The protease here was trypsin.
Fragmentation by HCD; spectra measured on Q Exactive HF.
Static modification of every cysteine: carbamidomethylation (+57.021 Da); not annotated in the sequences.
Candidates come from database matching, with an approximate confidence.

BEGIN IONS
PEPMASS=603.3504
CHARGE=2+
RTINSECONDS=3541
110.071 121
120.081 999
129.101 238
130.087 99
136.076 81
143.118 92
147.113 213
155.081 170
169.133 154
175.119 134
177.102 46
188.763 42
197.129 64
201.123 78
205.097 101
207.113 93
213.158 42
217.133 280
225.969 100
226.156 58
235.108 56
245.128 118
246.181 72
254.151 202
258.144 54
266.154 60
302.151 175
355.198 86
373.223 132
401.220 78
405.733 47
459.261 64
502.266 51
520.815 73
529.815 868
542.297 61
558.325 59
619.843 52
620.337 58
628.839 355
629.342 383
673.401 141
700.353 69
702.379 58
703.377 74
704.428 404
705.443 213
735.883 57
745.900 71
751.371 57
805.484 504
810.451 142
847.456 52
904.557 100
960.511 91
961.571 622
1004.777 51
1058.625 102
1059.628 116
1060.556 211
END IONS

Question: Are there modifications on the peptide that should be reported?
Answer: No modifications to list.

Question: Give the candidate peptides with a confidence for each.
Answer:
1. FPGVTPTFLVK [99%]

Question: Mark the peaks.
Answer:
- 120.08: Imm-F
- 129.10: y1-H2O
- 130.09: y1-NH3
- 147.11: y1
- 155.08: internal PG
- 201.12: internal VT
- 213.16: internal LV
- 217.13: a2
- 245.13: b2
- 246.18: y2
- 254.15: internal PGV
- 258.14: internal GVT
- 302.15: b3
- 355.20: internal PGVT
- 373.22: a4
- 401.22: b4
- 459.26: internal PTFL
- 502.27: b5
- 520.82: y10-H2O(2+)
- 529.82: y10(2+)
- 558.33: internal PTFLV
- 700.35: b7
- 704.43: y6
- 805.48: y7
- 904.56: y8
- 960.51: b9
- 961.57: y9
- 1058.63: y10
- 1059.63: y10 13C